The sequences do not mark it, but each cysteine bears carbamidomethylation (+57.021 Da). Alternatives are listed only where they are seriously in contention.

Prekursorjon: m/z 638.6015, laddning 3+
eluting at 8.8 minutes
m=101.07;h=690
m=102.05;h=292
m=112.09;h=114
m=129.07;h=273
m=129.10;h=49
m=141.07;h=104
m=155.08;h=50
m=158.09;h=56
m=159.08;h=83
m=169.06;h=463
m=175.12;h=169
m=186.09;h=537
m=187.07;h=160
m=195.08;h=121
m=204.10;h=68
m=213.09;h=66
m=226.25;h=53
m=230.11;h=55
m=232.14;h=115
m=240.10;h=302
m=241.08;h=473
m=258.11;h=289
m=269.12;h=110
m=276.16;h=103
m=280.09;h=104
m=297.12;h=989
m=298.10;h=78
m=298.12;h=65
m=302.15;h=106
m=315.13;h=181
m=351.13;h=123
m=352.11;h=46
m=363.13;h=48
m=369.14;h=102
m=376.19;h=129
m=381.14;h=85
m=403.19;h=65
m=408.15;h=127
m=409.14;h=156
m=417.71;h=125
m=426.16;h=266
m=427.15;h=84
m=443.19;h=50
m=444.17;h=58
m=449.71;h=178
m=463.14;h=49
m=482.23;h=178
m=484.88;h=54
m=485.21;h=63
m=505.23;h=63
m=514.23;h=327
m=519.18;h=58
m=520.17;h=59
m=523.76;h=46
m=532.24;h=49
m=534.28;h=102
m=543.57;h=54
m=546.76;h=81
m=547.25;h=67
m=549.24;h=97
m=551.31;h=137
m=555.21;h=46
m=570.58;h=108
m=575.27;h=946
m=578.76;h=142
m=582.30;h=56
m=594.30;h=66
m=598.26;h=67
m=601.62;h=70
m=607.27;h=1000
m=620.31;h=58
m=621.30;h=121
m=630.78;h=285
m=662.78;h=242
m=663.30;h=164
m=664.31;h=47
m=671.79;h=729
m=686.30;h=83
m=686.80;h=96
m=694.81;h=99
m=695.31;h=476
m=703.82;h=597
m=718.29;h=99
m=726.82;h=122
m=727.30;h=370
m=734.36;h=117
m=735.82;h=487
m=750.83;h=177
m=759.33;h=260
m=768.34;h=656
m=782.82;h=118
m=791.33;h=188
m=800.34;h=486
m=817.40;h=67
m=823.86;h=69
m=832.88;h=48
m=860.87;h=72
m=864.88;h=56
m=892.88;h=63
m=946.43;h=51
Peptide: EGQEQEGEEM[Oxidation]AEYRGR, 99%
Modifications: oxidation on M10; Molecular formula: C75H116N24O33S; Calculated mass: 1912.7857 Da; Precursor error: -1.6 ppm; Share of listed intensity explained: 68%; Cleavages seen: 13 of 15; Residues whose order the peaks leave open: A11-E12, Y13-R14
Ions assigned:
m/z 101.07: imm Q
m/z 102.05: a1
m/z 112.09: imm R-NH3
m/z 158.09: y1-NH3
m/z 159.08: a2
m/z 169.06: b2-H2O
m/z 175.12: y1
m/z 186.09: int GQ
m/z 187.07: b2
m/z 230.11: int QE-CO
m/z 232.14: y2
m/z 240.10: int QE-H2O
m/z 258.11: int QE
m/z 276.16: y4 2+
m/z 297.12: b3-H2O
m/z 298.10: b3-NH3
m/z 315.13: b3
m/z 376.19: y6 2+
m/z 417.71: y7-CH4SO 2+
m/z 426.16: b4-H2O
m/z 443.19: int GQEQ
m/z 444.17: b4
m/z 449.71: y7 2+
m/z 482.23: y8-CH4SO 2+
m/z 505.23: y8-H2O 2+
m/z 514.23: y8 2+
m/z 534.28: y4-NH3
m/z 546.76: y9-CH4SO 2+
m/z 551.31: y4
m/z 575.27: y10-CH4SO 2+
m/z 578.76: y9 2+
m/z 598.26: y10-H2O 2+
m/z 607.27: y10 2+
m/z 662.78: y11-H2O 2+
m/z 671.79: y11 2+
m/z 703.82: y12-CH4SO 2+
m/z 726.82: y12-H2O 2+
m/z 727.30: y12-NH3 2+
m/z 734.36: y6-NH3
m/z 735.82: y12 2+
m/z 768.34: y13-CH4SO 2+
m/z 791.33: y13-H2O 2+
m/z 800.34: y13 2+
m/z 892.88: y15 2+

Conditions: Proteins were digested with trypsin. Which instrument? Orbitrap Exploris 480.